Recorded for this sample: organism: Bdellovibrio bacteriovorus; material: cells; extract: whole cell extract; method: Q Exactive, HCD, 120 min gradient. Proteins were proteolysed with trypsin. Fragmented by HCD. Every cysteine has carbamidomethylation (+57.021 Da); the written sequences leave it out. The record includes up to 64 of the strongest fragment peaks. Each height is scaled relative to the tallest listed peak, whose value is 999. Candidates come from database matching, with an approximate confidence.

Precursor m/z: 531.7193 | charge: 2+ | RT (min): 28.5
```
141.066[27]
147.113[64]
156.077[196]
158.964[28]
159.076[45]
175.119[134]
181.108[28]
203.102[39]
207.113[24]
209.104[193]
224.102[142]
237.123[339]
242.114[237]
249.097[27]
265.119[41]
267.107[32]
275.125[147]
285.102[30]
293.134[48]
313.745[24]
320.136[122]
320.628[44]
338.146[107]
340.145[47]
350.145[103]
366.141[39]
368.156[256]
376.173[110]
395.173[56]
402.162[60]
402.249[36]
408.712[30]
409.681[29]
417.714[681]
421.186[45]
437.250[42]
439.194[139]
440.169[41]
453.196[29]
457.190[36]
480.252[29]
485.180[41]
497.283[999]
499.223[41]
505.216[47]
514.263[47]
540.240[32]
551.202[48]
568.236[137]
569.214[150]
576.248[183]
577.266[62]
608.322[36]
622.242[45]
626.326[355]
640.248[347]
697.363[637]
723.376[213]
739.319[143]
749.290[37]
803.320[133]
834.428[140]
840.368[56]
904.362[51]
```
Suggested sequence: GTTYAEM[Oxidation]HH
P(correct): 0.99
Competing matches: -
PTMs: oxidation on M7 | Monoisotopic mass: 1061.4236 Da | Mass error: +0.4 ppm | Share of listed intensity explained: 27% | Precursor neutral mass: 1061.424 Da | Residues the ladder does not order: G1-T2
Fragment annotation: y1 (156.077), y2 (293.134), y3 (440.169), y4 (569.214), y5 (640.248), y5++ (320.628), y6 (803.320), y6++ (402.162), y7 (904.362), b2 (159.076), y2-H2O (275.125), y3-CH4SO (376.173), y4-CH4SO (505.216), y4-H2O (551.202), y5-CH4SO (576.248), y5-H2O (622.242), y6-CH4SO (739.319), y7-CH4SO (840.368), b2-H2O (141.066), b3-H2O (242.114)